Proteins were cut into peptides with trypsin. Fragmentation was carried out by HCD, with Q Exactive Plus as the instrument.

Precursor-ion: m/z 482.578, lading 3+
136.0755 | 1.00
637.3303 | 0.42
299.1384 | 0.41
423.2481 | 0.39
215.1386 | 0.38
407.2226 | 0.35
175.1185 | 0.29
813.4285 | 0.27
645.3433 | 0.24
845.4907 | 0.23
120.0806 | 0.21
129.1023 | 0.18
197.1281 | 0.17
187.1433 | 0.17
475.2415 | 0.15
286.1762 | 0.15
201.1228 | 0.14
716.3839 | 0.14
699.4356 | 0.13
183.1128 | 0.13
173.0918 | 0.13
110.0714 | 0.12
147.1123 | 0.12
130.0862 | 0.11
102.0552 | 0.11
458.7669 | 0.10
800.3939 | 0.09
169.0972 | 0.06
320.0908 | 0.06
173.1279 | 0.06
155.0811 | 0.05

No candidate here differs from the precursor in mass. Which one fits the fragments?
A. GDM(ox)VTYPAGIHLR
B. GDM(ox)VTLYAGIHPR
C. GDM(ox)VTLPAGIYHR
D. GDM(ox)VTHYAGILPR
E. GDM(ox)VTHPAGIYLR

C
Per candidate, the matched b and y ions number 3 for A, 5 for B, 8 for C, 3 for D and 3 for E.

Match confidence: 0.99
Fragment annotation: 136.0755 [Y immonium], 637.3303 [y11++], 215.1386 [internal TL], 407.2226 [y7++], 175.1185 [y1], 813.4285 [y7], 645.3433 [y5], 197.1281 [internal TL-H2O], 187.1433 [internal TL-CO], 475.2415 [y3], 201.1228 [internal VT], 716.3839 [y6], 183.1128 [internal VT-H2O], 110.0714 [H immonium], 169.0972 [internal PA], 320.0908 [b3], 173.1279 [internal VT-CO]